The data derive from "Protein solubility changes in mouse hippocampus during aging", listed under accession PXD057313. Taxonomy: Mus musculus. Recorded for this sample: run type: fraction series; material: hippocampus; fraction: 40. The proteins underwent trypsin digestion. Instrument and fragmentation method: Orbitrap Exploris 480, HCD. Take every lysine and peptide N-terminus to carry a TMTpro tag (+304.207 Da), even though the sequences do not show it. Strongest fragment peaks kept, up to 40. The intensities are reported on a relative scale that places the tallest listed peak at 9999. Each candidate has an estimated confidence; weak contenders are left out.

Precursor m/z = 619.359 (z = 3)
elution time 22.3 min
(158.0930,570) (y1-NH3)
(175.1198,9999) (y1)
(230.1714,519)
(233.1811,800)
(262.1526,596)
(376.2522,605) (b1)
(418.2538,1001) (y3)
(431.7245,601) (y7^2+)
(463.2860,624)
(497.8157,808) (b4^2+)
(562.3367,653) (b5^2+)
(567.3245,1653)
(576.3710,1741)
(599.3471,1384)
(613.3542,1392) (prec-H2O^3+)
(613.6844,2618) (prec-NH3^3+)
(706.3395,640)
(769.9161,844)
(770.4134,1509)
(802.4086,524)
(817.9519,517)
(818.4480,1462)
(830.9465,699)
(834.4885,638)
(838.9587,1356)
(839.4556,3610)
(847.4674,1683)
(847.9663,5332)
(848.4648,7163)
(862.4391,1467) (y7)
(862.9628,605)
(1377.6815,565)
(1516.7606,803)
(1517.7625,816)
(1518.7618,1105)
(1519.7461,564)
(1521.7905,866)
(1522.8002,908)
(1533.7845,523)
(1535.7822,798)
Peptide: AAKDEVSESRR (prob. 98%)
Elemental formula: C65[13C]14H136N20[15N]4O26 | Calculated monoisotopic mass: 1855.0409 Da | Explained intensity: 33% | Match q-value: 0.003 | Source protein: Neurofilament light polypeptide (Nefl, P08551) | Position in protein: 301-311 | Protein's organism: Mus musculus | Observed mass: 1855.055 Da